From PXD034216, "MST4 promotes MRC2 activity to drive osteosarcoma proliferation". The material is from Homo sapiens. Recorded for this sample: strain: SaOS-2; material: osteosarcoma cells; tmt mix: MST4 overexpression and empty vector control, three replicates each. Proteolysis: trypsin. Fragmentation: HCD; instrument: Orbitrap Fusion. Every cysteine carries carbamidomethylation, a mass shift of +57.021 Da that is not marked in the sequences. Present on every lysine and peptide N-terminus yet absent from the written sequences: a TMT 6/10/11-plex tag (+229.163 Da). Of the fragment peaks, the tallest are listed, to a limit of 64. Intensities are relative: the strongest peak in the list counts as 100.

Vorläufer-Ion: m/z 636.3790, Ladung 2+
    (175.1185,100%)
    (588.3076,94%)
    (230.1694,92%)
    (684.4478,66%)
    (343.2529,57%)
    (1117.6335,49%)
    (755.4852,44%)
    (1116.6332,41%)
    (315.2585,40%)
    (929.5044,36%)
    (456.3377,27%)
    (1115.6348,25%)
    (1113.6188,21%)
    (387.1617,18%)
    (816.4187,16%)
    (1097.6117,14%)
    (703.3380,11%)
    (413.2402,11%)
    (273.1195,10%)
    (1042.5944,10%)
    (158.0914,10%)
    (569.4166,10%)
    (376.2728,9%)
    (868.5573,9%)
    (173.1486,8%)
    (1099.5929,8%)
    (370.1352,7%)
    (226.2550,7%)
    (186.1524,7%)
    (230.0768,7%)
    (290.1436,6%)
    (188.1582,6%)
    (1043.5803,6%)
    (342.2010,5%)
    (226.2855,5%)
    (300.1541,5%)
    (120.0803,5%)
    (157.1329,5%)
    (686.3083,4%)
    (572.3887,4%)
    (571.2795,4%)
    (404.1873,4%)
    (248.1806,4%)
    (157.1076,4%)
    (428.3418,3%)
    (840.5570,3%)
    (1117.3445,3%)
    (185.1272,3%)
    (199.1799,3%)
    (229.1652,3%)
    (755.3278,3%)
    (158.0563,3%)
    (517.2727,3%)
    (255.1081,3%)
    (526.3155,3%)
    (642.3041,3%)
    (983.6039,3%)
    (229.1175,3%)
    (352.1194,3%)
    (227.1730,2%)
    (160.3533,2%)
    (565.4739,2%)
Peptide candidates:
1. IILDAINDR (0.99)
Modified residues: only the fixed ones | Calculated mass: 1270.7448 Da | Precursor error: -1.1 ppm | Bonds covered: 8 of 8 | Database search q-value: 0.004 | Source protein: YLP motif-containing protein 1 (YLPM1, P49750) | Species: Homo sapiens | Precursor neutral mass: 1270.743 Da | Residues the ladder does not order: none
Explained peaks: y1+ +R = 175.1185, y2+ +D = 290.1436, y3+ +N = 404.1873, y4+ +I = 517.2727, y5+ +A = 588.3076, y6+ +D = 703.3380, y7+ +L = 816.4187, y8+ +I = 929.5044, b1+ +I = 343.2529, b2+ +I = 456.3377, b3+ +L = 569.4166, b4+ +D = 684.4478, b5+ +A = 755.4852, y1-H2O+ = 157.1076, y1-NH3+ = 158.0914, y2-NH3+ = 273.1195, y3-NH3+ = 387.1617, y5-NH3+ = 571.2795, y6-NH3+ = 686.3083, a1+ = 315.2585, a2+ = 428.3418, int AI-CO = 157.1329, int AI = 185.1272, int IL-CO = 199.1799, int IL = 227.1730, int LD = 229.1175, int ND = 230.0768, int LDA = 300.1541, int ILD = 342.2010, int ILDA = 413.2402, tag ion = 230.1694